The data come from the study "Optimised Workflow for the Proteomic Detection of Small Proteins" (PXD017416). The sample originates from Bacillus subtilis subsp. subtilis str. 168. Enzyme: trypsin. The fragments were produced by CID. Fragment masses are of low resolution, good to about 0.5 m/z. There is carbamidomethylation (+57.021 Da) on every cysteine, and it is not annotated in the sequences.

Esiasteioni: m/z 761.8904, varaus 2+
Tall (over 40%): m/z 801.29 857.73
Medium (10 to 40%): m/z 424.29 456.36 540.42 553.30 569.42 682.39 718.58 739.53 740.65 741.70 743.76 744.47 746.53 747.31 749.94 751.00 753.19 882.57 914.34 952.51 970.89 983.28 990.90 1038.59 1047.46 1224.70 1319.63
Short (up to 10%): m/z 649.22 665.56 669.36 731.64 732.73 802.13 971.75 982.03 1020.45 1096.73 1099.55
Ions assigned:
y4: 424.29
b5: 540.42
y5: 553.30
y12(2+): 669.36
precursor-H2O(2+): 753.19
b8: 857.73
y8: 882.57
b9-H2O: 952.51
y10: 1096.73
b10: 1099.55
y11: 1224.70
b12: 1319.63
Peptide: [Carbamyl]-AAIQLTESLEGYGK [good]
Modified residues: carbamylation on the N-terminus | Elemental formula: C66H107N17O24 | Matched intensity: 28% | Bonds covered: 9 of 13 | Protein: UDP-N-acetylmuramoyl-tripeptide--D-alanyl-D-alanine ligase (murF, P96613)